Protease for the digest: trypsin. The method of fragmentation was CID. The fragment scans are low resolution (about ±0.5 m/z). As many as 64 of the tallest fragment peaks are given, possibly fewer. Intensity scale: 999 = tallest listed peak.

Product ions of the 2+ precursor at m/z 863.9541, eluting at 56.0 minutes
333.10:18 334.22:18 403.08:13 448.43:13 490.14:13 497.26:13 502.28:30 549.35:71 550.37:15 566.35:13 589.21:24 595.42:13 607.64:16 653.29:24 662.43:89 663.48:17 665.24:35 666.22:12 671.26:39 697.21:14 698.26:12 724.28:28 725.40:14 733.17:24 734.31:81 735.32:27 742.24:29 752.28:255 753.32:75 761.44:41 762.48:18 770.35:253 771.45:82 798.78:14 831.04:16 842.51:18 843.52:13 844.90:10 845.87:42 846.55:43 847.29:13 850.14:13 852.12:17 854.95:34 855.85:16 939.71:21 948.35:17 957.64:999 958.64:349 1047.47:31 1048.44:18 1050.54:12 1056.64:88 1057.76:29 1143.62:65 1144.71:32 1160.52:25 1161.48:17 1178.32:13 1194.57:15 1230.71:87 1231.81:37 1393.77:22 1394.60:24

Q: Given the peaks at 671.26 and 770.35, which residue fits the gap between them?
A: Observed difference: 99.09. Matching residue: valine (V). Residue mass: 99.07.

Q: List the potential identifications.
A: {"VYAYSSVPVVITDGTR": "99%"}

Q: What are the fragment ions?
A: 549.35 y5, 662.43 y6, 761.44 y7, 957.64 y9, 1056.64 y10, 1143.62 y11, 1230.71 y12, 1393.77 y13, 733.17 y14++, 671.26 b6, 770.35 b7, 1394.60 b13, 939.71 y9-H2O, 653.29 b6-H2O, 752.28 b7-H2O, 1047.47 b10-H2O, 1160.52 b11-H2O, 854.95 precursor-H2O++, 550.37 y5 13C, 663.48 y6 13C, 753.32 b7-H2O 13C, 762.48 y7 13C, 771.45 b7 13C, 958.64 y9 13C, 1048.44 b10-H2O 13C, 1057.76 y10 13C, 1144.71 y11 13C, 1161.48 b11-H2O 13C, 1231.81 y12 13C

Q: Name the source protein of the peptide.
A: Cupin-like domain-containing protein (CGI_10011901, K1PAU1), residues 180 to 195; number of other genes with the same peptide: 2.

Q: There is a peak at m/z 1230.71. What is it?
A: That peak, m/z 1230.71, is y12: the last 12 residues (SSVPVVITDGTR), charge 1+.

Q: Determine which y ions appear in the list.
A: y5, y6, y7, y9, y10, y11, y12, y13 and y14.

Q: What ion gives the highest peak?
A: Peak at m/z 957.64, assigned y9: the last 9 residues (PVVITDGTR), charge 1+.